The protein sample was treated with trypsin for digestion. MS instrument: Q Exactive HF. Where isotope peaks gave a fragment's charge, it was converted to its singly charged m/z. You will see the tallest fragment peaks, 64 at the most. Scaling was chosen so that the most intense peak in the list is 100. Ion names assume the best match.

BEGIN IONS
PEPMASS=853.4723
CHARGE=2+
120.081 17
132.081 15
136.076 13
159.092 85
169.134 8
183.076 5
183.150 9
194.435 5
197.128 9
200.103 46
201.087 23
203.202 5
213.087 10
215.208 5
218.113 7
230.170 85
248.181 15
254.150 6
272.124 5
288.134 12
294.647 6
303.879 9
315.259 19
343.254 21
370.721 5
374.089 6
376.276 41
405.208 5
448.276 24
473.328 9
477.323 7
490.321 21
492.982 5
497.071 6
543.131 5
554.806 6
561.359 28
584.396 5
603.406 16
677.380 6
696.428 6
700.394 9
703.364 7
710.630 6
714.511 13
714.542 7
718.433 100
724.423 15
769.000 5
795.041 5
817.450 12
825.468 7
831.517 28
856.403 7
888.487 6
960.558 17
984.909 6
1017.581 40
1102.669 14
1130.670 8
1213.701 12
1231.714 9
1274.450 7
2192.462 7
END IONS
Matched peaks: y2 = 218.11; b1 = 343.25; b2 = 490.32; b3 = 603.41; b4 = 718.43; b5 = 831.52; b6 = 960.56; b7 = 1017.58; b8 = 1130.67; b9 = 1231.71; y2-H2O = 200.10; y2-NH3 = 201.09; y3-NH3 = 272.12; b9-H2O = 1213.70; a1 = 315.26; a8 = 1102.67; int. TW = 288.13; imm F = 120.08; imm W = 159.09; intact tag = 230.17
ID: (+229.16)-IFLDLEGLTWAQA (secure, 99%)
Precursor mass error: +0.6 ppm
Explained intensity: 59%
Observed mass: 1704.930 Da
Cleavage: one end was not made by the enzyme